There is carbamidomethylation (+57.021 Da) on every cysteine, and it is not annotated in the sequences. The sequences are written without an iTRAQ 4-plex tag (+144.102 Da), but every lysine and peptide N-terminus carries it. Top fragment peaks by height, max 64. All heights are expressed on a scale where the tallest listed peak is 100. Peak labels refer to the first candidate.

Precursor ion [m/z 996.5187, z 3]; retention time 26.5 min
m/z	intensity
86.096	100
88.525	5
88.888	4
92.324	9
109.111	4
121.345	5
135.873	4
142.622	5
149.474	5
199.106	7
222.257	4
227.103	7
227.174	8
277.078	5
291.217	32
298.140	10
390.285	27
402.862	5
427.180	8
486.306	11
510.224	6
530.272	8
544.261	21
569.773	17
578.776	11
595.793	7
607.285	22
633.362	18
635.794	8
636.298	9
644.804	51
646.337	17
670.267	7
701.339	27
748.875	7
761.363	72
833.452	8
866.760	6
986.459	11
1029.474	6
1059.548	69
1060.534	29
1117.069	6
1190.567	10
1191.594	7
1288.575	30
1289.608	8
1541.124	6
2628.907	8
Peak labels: 291.217: y1 +K, 390.285: y2 +V, 633.362: y4 +NE, 833.452: y6 +AE, 1059.548: y8 +PE, 530.272: y8(2+), 1190.567: y9 +M, 595.793: y9(2+), 486.306: b3 +DLL, 646.337: b4 +C, 761.363: b5 +D, 986.459: b7 +PQ, 1288.575: b11, 199.106: int PE-CO, 227.103: int PE, 227.174: int LL, 298.140: int PEA, 427.180: int PEAE, 670.267: int PEAENE, 86.096: imm. L/I
Possible sequences:
1. DLLCDPQTSGGLLLAVMPEAENEVK (prob. 0.90)
PTMs: only the fixed ones
Calculated monoisotopic mass: 2986.5235 Da
Cleavages seen: 11 of 24
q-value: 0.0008

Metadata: Cleavage enzyme: trypsin.